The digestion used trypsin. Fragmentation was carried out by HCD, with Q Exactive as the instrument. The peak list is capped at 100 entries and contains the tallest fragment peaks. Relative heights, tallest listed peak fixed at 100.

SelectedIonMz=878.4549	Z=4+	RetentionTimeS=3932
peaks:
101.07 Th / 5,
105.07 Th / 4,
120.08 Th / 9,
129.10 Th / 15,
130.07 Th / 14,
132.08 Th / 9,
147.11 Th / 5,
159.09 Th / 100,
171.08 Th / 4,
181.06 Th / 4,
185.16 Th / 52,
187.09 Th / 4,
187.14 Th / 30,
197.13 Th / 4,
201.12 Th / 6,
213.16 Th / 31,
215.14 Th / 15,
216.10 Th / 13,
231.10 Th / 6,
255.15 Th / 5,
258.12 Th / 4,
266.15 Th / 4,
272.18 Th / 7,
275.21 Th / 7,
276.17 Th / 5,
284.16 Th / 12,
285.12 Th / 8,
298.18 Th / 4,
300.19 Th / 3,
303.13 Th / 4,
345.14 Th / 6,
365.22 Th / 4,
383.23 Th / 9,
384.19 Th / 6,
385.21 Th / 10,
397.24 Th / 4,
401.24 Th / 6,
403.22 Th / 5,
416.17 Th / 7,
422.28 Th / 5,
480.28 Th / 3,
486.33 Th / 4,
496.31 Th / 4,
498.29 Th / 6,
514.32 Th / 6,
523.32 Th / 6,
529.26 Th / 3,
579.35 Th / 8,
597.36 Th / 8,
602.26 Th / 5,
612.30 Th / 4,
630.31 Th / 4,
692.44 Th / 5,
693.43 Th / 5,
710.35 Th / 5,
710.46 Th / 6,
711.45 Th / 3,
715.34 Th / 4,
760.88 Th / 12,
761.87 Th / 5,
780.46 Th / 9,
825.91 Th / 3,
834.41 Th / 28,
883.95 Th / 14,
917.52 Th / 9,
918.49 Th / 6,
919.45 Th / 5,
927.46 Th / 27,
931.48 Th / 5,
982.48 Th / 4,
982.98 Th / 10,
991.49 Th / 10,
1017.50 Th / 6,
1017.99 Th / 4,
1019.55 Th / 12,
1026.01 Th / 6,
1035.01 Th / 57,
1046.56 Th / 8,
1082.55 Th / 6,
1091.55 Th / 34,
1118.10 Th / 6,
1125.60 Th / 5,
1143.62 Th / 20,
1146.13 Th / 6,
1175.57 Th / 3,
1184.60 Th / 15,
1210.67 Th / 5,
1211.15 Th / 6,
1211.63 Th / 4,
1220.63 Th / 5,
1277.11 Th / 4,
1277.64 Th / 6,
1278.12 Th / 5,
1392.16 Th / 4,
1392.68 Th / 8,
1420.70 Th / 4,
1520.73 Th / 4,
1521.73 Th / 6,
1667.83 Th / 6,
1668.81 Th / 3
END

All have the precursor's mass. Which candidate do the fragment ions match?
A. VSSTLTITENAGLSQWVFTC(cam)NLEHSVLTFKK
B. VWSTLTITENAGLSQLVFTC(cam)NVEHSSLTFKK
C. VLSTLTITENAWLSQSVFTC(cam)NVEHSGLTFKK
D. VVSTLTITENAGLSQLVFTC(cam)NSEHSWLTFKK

Option C: VLSTLTITENAWLSQSVFTC(cam)NVEHSGLTFKK.

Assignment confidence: 99%
Peak labels: [(147.11, "y1"), (275.21, "y2"), (422.28, "y3"), (523.32, "y4"), (693.43, "y6"), (780.46, "y7"), (917.52, "y8"), (1046.56, "y9"), (710.35, "y12^2"), (1520.73, "y13"), (760.88, "y13^2"), (1667.83, "y14"), (834.41, "y14^2"), (883.95, "y15^2"), (927.46, "y16^2"), (991.49, "y17^2"), (1035.01, "y18^2"), (1091.55, "y19^2"), (1184.60, "y20^2"), (1277.11, "y22^2"), (1392.16, "y24^2"), (213.16, "b2"), (300.19, "b3"), (401.24, "b4"), (514.32, "b5"), (1143.62, "b11"), (129.10, "y1-H2O"), (825.91, "y14-NH3^2"), (982.48, "y17-H2O^2"), (982.98, "y17-NH3^2"), (1026.01, "y18-H2O^2"), (1082.55, "y19-H2O^2"), (1175.57, "y20-H2O^2"), (383.23, "b4-H2O"), (496.31, "b5-H2O"), (597.36, "b6-H2O"), (1125.60, "b11-H2O"), (185.16, "a2"), (486.33, "a5"), (187.14, "internal TL-CO"), (197.13, "internal TL-H2O"), (201.12, "internal LS"), (215.14, "internal TL"), (216.10, "internal SQ"), (231.10, "internal TE"), (258.12, "internal AW"), (276.17, "internal FK"), (285.12, "internal SQS-H2O"), (303.13, "internal SQS"), (345.14, "internal TEN"), (403.22, "internal STLT"), (416.17, "internal TENA"), (101.07, "immonium Q"), (120.08, "immonium F"), (159.09, "immonium W"), (1521.73, "y13 iso1")]